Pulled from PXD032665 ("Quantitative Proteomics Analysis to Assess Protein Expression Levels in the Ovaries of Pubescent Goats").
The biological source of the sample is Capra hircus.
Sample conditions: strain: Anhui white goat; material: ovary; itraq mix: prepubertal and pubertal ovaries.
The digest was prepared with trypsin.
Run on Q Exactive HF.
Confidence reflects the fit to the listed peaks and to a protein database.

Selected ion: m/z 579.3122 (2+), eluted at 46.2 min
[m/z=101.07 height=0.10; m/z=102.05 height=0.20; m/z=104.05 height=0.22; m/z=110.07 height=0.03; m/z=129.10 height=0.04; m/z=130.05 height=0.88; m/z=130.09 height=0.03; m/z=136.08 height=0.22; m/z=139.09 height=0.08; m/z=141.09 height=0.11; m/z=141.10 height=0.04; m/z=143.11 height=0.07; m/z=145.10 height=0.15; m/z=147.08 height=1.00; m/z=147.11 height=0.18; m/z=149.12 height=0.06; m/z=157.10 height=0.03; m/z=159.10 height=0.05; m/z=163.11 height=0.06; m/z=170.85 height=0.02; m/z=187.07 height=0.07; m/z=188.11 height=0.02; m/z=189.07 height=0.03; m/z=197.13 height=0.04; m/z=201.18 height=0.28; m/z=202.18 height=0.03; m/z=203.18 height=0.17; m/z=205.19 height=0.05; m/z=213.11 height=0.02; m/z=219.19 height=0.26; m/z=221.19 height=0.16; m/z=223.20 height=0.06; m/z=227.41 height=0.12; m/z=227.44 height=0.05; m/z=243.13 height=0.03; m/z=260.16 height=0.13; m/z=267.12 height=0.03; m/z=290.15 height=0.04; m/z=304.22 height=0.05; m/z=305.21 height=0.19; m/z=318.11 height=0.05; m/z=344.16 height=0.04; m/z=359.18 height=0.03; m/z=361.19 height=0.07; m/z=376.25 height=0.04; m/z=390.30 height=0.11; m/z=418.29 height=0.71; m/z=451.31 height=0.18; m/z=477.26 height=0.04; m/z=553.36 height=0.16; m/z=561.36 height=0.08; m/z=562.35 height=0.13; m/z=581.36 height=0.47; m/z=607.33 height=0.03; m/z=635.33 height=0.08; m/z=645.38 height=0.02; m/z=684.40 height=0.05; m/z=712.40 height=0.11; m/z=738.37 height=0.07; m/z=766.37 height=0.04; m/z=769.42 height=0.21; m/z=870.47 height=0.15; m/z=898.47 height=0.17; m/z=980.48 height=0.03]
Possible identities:
1. (+304.21)-LYMGEIQ [0.95]
Mods: an iTRAQ 8-plex tag on the N-terminus | Precursor error: -0.6 ppm | Bond coverage: 6 of 6 | Observed mass: 1156.610 Da
Annotated peaks:
[m/z=101.07 height=0.10 id=Imm-Q; m/z=102.05 height=0.20 id=Imm-E; m/z=104.05 height=0.22 id=Imm-M; m/z=110.07 height=0.03 id=?; m/z=129.10 height=0.04 id=?; m/z=130.05 height=0.88 id=y1-NH3; m/z=130.09 height=0.03 id=?; m/z=136.08 height=0.22 id=Imm-Y; m/z=139.09 height=0.08 id=?; m/z=141.09 height=0.11 id=?; m/z=141.10 height=0.04 id=?; m/z=143.11 height=0.07 id=?; m/z=145.10 height=0.15 id=?; m/z=147.08 height=1.00 id=y1; m/z=147.11 height=0.18 id=?; m/z=149.12 height=0.06 id=?; m/z=157.10 height=0.03 id=?; m/z=159.10 height=0.05 id=?; m/z=163.11 height=0.06 id=?; m/z=170.85 height=0.02 id=?; m/z=187.07 height=0.07 id=int. GE; m/z=188.11 height=0.02 id=?; m/z=189.07 height=0.03 id=int. MG; m/z=197.13 height=0.04 id=?; m/z=201.18 height=0.28 id=?; m/z=202.18 height=0.03 id=?; m/z=203.18 height=0.17 id=?; m/z=205.19 height=0.05 id=?; m/z=213.11 height=0.02 id=?; m/z=219.19 height=0.26 id=?; m/z=221.19 height=0.16 id=?; m/z=223.20 height=0.06 id=?; m/z=227.41 height=0.12 id=?; m/z=227.44 height=0.05 id=?; m/z=243.13 height=0.03 id=y2-NH3; m/z=260.16 height=0.13 id=y2; m/z=267.12 height=0.03 id=?; m/z=290.15 height=0.04 id=?; m/z=304.22 height=0.05 id=?; m/z=305.21 height=0.19 id=whole tag; m/z=318.11 height=0.05 id=int. MGE; m/z=344.16 height=0.04 id=?; m/z=359.18 height=0.03 id=?; m/z=361.19 height=0.07 id=?; m/z=376.25 height=0.04 id=?; m/z=390.30 height=0.11 id=a1; m/z=418.29 height=0.71 id=b1; m/z=451.31 height=0.18 id=?; m/z=477.26 height=0.04 id=?; m/z=553.36 height=0.16 id=a2; m/z=561.36 height=0.08 id=?; m/z=562.35 height=0.13 id=?; m/z=581.36 height=0.47 id=b2; m/z=607.33 height=0.03 id=?; m/z=635.33 height=0.08 id=?; m/z=645.38 height=0.02 id=?; m/z=684.40 height=0.05 id=a3; m/z=712.40 height=0.11 id=b3; m/z=738.37 height=0.07 id=?; m/z=766.37 height=0.04 id=?; m/z=769.42 height=0.21 id=b4; m/z=870.47 height=0.15 id=a5; m/z=898.47 height=0.17 id=b5; m/z=980.48 height=0.03 id=?]